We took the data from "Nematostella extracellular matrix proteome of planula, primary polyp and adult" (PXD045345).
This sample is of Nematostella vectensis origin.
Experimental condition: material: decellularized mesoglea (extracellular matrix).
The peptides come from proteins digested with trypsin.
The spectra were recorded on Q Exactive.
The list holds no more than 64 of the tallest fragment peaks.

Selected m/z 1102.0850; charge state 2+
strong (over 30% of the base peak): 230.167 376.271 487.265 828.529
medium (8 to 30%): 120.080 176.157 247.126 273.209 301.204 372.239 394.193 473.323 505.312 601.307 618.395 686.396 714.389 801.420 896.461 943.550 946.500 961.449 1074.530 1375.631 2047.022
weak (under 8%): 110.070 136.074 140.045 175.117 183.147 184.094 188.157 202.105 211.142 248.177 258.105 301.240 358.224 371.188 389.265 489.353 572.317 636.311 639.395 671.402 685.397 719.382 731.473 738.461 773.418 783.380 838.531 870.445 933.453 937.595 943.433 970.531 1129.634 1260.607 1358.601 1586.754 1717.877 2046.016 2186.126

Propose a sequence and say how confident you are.
[+229.1629]-AADNLSC[+57.0215]LWDPLLEK[+229.1629]
Chance of being right: 0.99

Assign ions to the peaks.
183.147 → PL-CO internal
211.142 → PL internal
230.167 → whole tag
273.209 → a1
301.204 → b1
372.239 → b2
376.271 → y1
487.265 → b3
505.312 → y2
601.307 → b4
618.395 → y3
686.396 → a5
714.389 → b5
731.473 → y4
801.420 → b6
828.529 → y5
933.453 → a7
943.433 → b7-H2O
943.550 → y6
961.449 → b7
1074.530 → b8
1129.634 → y7
1260.607 → b9
1358.601 → b10-NH3
1375.631 → b10